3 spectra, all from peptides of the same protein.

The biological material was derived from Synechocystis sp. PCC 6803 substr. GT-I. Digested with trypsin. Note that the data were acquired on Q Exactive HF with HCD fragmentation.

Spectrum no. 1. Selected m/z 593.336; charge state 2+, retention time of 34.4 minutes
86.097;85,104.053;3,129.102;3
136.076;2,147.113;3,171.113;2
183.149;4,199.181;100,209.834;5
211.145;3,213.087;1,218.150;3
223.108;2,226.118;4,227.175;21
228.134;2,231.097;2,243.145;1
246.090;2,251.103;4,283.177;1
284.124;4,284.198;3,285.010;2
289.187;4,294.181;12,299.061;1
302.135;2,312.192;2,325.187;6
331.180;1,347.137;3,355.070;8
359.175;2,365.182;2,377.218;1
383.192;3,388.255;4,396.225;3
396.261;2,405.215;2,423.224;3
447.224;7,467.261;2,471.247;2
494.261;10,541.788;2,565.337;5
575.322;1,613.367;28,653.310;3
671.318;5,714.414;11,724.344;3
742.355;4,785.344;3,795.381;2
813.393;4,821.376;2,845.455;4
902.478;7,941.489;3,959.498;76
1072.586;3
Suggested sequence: LIGGMTPQVAAK, 99%
Fragment ions:
86.097  imm. L/I
104.053  imm. M
129.102  y1-H2O
147.113  y1
171.113  internal IG
199.181  a2
218.150  y2
226.118  internal PQ
227.175  b2
228.134  internal QV
246.090  internal GGM
284.198  b3
289.187  y3
325.187  internal PQV
347.137  internal GGMT
359.175  internal IGGM
388.255  y4
396.225  internal PQVA
467.261  internal PQVAA
471.247  y10-H2O²⁺
613.367  y6
714.414  y7
845.455  y8
902.478  y9
941.489  y10-H2O
959.498  y10
1072.586  y11

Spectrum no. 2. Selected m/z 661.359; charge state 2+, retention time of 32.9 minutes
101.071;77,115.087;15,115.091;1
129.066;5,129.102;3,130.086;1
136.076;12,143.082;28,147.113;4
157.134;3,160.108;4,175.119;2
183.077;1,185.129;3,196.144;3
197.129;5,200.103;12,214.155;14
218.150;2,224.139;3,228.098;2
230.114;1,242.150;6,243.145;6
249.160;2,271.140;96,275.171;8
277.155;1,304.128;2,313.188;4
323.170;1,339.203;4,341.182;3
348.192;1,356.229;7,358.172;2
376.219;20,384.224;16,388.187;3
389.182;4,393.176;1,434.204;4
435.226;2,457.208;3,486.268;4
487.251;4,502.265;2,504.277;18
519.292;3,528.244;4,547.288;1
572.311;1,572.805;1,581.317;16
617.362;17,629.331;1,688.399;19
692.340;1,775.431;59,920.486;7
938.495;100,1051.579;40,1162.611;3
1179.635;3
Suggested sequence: AAQIYSAIQTGAK, 99%
Fragment ions:
101.071  imm. Q
115.087  a2
129.066  internal GA
129.102  y1-H2O
130.086  y1-NH3
136.076  imm. Y
143.082  b2
147.113  y1
157.134  internal AI-CO
185.129  internal AI
200.103  internal AQ
214.155  internal QI-CO
218.150  y2
230.114  internal QT
242.150  internal QI
243.145  a3
249.160  internal IY-CO
271.140  b3
275.171  y3
277.155  internal IY
313.188  internal AQI
356.229  a4
358.172  internal QTGA
376.219  y4
384.224  b4
435.226  internal IYSA
486.268  y5-H2O
487.251  y5-NH3
504.277  y5
519.292  a5
547.288  b5
581.317  y11-H2O²⁺
617.362  y6
688.399  y7
775.431  y8
920.486  y9-H2O
938.495  y9
1051.579  y10
1162.611  y11-NH3
1179.635  y11

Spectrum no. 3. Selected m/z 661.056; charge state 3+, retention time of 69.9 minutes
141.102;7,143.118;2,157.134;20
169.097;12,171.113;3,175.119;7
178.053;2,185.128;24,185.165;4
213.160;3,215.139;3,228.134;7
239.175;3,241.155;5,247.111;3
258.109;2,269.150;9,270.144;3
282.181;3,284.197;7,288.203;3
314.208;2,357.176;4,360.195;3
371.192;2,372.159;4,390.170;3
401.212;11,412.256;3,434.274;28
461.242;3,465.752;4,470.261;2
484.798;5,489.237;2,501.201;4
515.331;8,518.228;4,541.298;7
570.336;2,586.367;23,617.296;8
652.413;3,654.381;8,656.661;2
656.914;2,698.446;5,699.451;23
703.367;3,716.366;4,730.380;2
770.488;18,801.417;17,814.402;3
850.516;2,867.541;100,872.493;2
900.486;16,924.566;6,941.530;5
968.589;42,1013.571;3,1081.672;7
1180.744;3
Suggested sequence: ALVQEIM[Oxidation]VITPAIANLIR, 99%
Fragment ions:
141.102  internal PA-CO
157.134  a2
169.097  internal PA
175.119  y1
185.128  b2
185.165  internal LV-CO
213.160  internal LV
215.139  internal IT
228.134  internal VQ
247.111  internal M[Oxidation]V
258.109  internal QE
270.144  internal TPA
282.181  internal PAI
284.197  b3
288.203  y2
314.208  internal VIT
357.176  internal VQE
360.195  internal IM[Oxidation]V
371.192  internal QEI
372.159  internal EIM[Oxidation]-H2O
390.170  internal EIM[Oxidation]
412.256  b4
434.274  y8²⁺
461.242  internal M[Oxidation]VIT
470.261  internal LVQE
484.798  y9²⁺
489.237  internal EIM[Oxidation]V
515.331  y4
518.228  internal QEIM[Oxidation]
541.298  b5
586.367  y5
654.381  b6
699.451  y6
770.488  y7
801.417  b7
850.516  y8-NH3
867.541  y8
872.493  a8
900.486  b8
968.589  y9
1013.571  b9
1081.672  y10
1180.744  y11

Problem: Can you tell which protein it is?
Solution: Twitching motility protein (pilT, P74463).

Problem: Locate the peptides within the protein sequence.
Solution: ALVQEIMVITPAIANLIR (286-303), AAQIYSAIQTGAK (307-319), LIGGMTPQVAAK (356-367).

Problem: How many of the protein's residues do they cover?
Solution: Residues covered: 43; residues in the protein: 369; coverage: 12%.